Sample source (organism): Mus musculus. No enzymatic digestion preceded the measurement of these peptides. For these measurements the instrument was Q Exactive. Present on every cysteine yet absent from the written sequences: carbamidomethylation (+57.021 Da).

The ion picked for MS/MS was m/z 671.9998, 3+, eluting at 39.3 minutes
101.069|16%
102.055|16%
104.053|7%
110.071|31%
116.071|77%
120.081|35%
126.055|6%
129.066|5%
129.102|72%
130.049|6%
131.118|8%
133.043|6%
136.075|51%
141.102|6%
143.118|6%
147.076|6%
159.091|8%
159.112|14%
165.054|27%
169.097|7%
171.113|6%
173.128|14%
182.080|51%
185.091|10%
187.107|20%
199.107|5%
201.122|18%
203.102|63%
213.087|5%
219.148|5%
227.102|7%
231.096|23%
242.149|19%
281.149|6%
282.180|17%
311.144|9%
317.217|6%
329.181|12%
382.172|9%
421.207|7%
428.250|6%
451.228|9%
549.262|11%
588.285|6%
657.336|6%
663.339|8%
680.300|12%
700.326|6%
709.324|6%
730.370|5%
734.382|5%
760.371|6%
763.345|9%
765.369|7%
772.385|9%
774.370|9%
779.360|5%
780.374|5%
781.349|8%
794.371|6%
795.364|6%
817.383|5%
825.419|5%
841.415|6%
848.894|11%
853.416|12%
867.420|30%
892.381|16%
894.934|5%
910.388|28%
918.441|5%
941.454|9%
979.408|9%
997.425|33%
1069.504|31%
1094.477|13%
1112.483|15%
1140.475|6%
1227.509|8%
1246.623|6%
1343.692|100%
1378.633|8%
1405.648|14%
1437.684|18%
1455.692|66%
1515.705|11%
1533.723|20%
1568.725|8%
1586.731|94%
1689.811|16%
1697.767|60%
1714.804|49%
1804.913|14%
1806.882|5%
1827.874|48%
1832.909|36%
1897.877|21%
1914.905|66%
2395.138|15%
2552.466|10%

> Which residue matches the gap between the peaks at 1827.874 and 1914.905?
The distance between the peaks is 87.031, which fits the residue mass of serine (S), 87.032.

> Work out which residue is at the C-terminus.
Tyrosine, Y.

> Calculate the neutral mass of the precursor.
Subtract 1.00728 from the m/z and multiply the result by 3: 2012.978 Da.

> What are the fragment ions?
y1	182.080
y2	281.149
y8	941.454
y10	1069.504
y14	1455.692
y15	1586.731
y16	1714.804
y17	1827.874
y18	1914.905
b2	187.107
b4	428.250
b8	817.383
b17^2	867.420
b18	1832.909
y6-NH3	709.324
y14-H2O	1437.684
y15-H2O	1568.725
y16-NH3	1697.767
y16-H2O^2	848.894
y18-NH3	1897.877
b2-H2O	169.097
b3-H2O	282.180
a2	159.112
a18	1804.913
GA internal	129.066
SL-CO internal	173.128
SL internal	201.122
LQ internal	242.149
SLQ internal	329.181
Q immonium	101.069
M immonium	104.053
Y immonium	136.075

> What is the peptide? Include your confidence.
VSLQMGSNKGASQRGMTVY - 99%

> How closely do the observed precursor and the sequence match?
Using the theoretical m/z of 671.9997, one obtains an error of +0.2 ppm.

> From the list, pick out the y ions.
y1, y2, y8, y10, y14, y15, y16, y17 and y18.

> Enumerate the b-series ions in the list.
b2, b4, b8, b17 and b18.